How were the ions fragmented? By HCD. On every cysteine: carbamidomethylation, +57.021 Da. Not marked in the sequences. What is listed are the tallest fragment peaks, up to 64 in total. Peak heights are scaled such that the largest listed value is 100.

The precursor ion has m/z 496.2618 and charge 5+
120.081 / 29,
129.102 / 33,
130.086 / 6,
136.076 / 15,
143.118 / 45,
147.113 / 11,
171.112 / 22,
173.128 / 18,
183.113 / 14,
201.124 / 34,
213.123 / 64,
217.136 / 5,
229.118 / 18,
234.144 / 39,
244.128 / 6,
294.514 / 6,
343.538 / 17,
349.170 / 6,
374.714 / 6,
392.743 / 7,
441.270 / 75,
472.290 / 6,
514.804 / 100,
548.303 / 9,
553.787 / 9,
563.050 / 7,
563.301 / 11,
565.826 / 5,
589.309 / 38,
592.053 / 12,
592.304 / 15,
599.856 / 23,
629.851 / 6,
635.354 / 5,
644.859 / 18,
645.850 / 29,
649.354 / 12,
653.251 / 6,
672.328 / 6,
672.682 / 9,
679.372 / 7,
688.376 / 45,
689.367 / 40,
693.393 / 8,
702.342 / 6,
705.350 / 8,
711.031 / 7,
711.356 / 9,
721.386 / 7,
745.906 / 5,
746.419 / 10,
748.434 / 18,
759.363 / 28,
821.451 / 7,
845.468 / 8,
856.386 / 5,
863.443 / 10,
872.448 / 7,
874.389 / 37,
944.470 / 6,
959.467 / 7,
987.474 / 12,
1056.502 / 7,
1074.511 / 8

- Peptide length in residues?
  23 residues long.

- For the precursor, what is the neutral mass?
  Computed: 2476.273 Da. Method: (m/z − 1.00728) × 5.

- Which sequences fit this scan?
  LDSTRLEGDLSLADKDVTAKDSK - 99%

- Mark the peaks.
  m/z 689.367: y13²⁺
m/z 234.144: y2
m/z 589.309: y11²⁺
m/z 201.124: a2
m/z 129.102: y1-H2O
m/z 645.850: y12²⁺
m/z 229.118: b2
m/z 649.354: y6
m/z 987.474: b9
m/z 147.113: y1
m/z 863.443: y8
m/z 553.787: y10²⁺
m/z 548.303: y5
m/z 872.448: b8
m/z 721.386: y20³⁺
m/z 349.170: y3
m/z 130.086: y1-NH3
m/z 944.470: y18-NH3²⁺
m/z 374.714: y7²⁺
m/z 745.906: y14²⁺

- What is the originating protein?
  Protein AHNAK2 (AHNAK2, Q8IVF2), residues 4440 to 4462.

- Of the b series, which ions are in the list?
  b2, b8 and b9.

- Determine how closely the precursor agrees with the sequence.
  The theoretical m/z is 496.2604, which gives an error of +2.8 ppm.